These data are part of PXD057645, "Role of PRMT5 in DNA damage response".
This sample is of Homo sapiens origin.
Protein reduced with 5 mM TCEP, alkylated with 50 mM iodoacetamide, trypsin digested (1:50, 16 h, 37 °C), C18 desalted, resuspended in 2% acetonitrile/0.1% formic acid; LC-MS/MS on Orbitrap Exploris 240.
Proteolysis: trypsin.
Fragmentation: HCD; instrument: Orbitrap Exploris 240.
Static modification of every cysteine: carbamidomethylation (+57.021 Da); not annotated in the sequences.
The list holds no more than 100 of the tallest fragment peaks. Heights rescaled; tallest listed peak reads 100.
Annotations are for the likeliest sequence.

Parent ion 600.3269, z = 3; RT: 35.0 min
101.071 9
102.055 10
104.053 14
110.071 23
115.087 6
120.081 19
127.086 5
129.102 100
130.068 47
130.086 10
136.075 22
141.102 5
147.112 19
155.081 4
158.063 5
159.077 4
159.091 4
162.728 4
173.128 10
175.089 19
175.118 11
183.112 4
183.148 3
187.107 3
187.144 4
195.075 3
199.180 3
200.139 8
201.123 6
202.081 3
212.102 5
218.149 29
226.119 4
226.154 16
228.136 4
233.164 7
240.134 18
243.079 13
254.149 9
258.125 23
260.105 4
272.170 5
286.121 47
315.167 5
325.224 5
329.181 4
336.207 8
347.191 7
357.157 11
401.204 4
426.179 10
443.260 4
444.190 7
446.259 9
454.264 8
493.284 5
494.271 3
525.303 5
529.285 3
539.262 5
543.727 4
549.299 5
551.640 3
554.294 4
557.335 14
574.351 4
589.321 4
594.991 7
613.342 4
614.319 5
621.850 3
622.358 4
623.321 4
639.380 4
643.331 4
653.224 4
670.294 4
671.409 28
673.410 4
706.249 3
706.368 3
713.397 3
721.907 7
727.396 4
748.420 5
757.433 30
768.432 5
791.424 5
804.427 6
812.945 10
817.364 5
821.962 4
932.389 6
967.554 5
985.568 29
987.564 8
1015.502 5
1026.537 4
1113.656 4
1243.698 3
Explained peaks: 147.11 [y1], 218.15 [y2], 347.19 [y3], 446.26 [y4], 574.35 [y5], 671.41 [y6], 336.21 [y6++], 985.57 [y10], 493.28 [y10++], 1113.66 [y11], 557.34 [y11++], 621.85 [y12++], 721.91 [y14++], 757.43 [y15++], 158.06 [b1], 286.12 [b2], 357.16 [b3], 444.19 [b4], 1015.50 [b10], 791.42 [b15++], 129.10 [y1-H2O], 130.09 [y1-NH3], 200.14 [y2-H2O], 201.12 [y2-NH3], 329.18 [y3-H2O], 967.55 [y10-H2O], 613.34 [y12-NH3++], 713.40 [y14-NH3++], 748.42 [y15-H2O++], 812.95 [y16-NH3++], 426.18 [b4-H2O], 539.26 [b5-H2O], 130.07 [a1], 258.13 [a2], 159.08 [internal AS], 202.08 [internal GGS], 226.15 [internal PK], 315.17 [internal EKG], 325.22 [internal PKV], 401.20 [internal ASIE], 454.26 [internal PKVE], 525.30 [internal PKVEA], 101.07 [Q immonium], 102.06 [E immonium], 104.05 [M immonium], 622.36 [y12++ 13C]
Top candidate: (+26.02)-MQASIEKGGSLPKVEAK
ID confidence: probable, 85%
Alternative assignments: anything else - unlikely, 15%
Modifications: an acetaldehyde adduct on the N-terminus
Monoisotopic mass: 1797.9659 Da
Precursor error: -3.9 ppm
Explained intensity: 64%
Cleavages seen: 14 of 16
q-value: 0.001
From protein: Nucleophosmin (NPM1, P06748)
Precursor neutral mass: 1797.959 Da